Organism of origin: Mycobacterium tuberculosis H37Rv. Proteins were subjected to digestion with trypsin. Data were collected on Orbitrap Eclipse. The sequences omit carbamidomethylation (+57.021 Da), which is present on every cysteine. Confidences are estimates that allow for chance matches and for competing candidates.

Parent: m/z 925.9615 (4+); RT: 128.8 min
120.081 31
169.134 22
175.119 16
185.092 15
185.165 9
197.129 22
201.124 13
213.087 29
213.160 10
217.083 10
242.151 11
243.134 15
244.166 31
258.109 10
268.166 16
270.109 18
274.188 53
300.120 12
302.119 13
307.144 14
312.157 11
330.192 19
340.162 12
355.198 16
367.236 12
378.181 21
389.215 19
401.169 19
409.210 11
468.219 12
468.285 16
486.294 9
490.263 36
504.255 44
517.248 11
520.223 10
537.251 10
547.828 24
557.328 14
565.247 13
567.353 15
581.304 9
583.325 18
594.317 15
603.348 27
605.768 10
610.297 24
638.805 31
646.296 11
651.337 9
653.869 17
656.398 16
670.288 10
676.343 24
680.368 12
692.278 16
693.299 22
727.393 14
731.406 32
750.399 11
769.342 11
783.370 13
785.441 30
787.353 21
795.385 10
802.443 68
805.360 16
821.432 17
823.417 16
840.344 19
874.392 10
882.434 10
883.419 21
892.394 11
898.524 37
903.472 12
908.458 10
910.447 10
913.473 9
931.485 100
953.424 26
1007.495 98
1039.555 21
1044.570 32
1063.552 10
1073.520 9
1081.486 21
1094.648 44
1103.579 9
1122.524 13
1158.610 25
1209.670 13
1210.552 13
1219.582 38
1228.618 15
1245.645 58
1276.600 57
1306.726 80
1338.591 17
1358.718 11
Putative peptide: DTTTGDTLSDPNQQIVLESMTFPDPVIEVAIEPK
Reliability: 0.90
Modifications: none; Calculated mass: 3699.8077 Da; Mass error: +2.5 ppm; Bond coverage: 13 of 33; Source protein: Elongation factor G (fusA, P9WNM7); Location: 387-420; Stretches of unproven order: D1-T2, T3-T7, D10-F22, P25-V26, I31-E32, P33-K34
Identified fragments:
1306.726,y12
1094.648,y10
898.524,y8
120.081,F immonium
244.166,y2
785.441,y7
547.828,y10^2+
787.353,b8-18
401.169,b4-18
653.869,y12^2+
805.360,b8
656.398,y6
468.285,y4-18
692.278,b7
355.198,y3-18
557.328,y5
1209.670,y11
468.219,int(PNQQ)
300.120,b3-18
340.162,int(PNQ)
312.157,int(DPV)
409.210,int(PDPV)
892.394,b9
217.083,b2
486.294,y4
651.337,int(PDPVIE)
581.304,int(PNQQI)
Probably co-isolated: VTPVAVFNGFAINGIGPDPSFGQIACK, 3+, precursor 926.15. Ions: b2 201.124, y2 307.144, y3 378.181, b6 567.353, y6 676.343, y7 823.417, y8 910.447, y9 1007.495, y10 1122.524, y11 1219.582, y12 1276.600